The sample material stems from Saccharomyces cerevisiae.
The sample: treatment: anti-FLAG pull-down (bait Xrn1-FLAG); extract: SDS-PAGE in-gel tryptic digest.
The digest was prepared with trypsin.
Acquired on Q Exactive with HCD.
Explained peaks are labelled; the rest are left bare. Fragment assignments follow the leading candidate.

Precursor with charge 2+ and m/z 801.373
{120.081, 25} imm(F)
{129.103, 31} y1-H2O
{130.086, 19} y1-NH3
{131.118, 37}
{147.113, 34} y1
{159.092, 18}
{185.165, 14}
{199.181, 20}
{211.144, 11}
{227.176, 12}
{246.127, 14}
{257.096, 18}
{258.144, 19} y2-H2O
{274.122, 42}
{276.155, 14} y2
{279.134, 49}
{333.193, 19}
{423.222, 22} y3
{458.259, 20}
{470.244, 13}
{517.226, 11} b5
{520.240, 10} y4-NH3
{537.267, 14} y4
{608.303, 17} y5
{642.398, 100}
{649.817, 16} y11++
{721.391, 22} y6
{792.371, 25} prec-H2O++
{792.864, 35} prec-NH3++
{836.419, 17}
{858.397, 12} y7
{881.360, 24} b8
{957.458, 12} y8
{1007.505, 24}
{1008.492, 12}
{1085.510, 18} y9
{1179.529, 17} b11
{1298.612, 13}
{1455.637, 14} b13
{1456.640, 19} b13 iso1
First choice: SSENVQVDLANFEK with a sodium ion in place of a proton (+21.982 Da) (unlocalised) (prob. 90%)
Protein's organism: Saccharomyces cerevisiae | Neutral mass: 1600.731 Da